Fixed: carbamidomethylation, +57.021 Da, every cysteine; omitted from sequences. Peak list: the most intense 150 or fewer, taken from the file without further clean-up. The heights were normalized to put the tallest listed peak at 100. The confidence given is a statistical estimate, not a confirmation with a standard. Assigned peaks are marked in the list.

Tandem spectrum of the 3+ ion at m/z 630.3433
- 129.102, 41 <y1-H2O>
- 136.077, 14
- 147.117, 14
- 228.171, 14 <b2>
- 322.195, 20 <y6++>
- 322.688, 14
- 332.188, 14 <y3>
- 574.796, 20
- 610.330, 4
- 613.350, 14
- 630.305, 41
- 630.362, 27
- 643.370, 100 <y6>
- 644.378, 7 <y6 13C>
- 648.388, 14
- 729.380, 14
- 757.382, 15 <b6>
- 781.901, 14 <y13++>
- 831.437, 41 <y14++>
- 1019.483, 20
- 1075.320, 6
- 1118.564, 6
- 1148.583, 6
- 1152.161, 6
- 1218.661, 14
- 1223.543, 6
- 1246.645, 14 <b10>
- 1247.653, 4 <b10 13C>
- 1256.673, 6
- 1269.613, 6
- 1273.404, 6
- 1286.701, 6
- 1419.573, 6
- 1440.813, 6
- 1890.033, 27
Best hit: VKVDEWKDFVPTLNAK
Probability: 90%
Alternative assignments: none in contention
Modifications: none; Elemental formula: C88H137N21O25; Calculated mass: 1888.0094 Da; Intensity explained: 49%; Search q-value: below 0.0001; Neutral mass: 1888.008 Da; Residues the ladder does not order: V1-K2, D4-W6, K7-V10, P11-L13, N14-K16

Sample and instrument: Sample conditions: organism: Schwanniomyces etchellsii; strain: CECT 11406; material: yeast cells. Peptides were produced with trypsin as the protease. The instrument used was TripleTOF 6600+.